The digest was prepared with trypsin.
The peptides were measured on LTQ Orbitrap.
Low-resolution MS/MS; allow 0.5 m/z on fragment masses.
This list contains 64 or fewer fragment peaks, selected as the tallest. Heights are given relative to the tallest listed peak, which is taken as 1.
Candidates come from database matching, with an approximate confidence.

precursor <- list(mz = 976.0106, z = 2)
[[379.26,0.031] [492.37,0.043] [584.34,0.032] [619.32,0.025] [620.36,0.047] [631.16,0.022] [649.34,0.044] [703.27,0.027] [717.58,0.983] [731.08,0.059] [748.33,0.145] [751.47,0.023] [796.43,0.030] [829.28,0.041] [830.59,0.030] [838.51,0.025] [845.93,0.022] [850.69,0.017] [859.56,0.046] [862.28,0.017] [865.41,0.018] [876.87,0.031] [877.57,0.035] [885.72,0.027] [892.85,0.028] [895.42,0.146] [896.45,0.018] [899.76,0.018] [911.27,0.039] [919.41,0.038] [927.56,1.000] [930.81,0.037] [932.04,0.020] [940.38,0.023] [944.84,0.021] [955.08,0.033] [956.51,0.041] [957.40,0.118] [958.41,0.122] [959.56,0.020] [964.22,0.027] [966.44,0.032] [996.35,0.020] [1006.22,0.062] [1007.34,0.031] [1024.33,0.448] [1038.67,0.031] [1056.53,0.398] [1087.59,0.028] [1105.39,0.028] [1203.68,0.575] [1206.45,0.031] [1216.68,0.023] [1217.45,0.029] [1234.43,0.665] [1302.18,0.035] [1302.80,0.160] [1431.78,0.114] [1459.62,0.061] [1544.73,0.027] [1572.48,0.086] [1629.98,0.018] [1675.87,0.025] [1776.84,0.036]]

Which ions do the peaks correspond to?
620.36 -> y6; 631.16 -> b5-H2O; 649.34 -> b5; 717.58 -> y7; 748.33 -> b6; 830.59 -> y8; 838.51 -> y15++; 877.57 -> b7-H2O; 895.42 -> b7; 896.45 -> b7 M+1; 927.56 -> y9; 1024.33 -> b8; 1038.67 -> y10-H2O; 1056.53 -> y10; 1203.68 -> y11; 1216.68 -> b10-H2O; 1217.45 -> b10-NH3; 1234.43 -> b10; 1302.80 -> y12; 1431.78 -> y13; 1459.62 -> b13; 1572.48 -> b14; 1629.98 -> b15; 1675.87 -> y15; 1776.84 -> b16

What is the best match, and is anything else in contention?
* FQMLEVFEPIPGALGFR	99%

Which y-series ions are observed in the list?
y6, y7, y8, y9, y10, y11, y12, y13 and y15.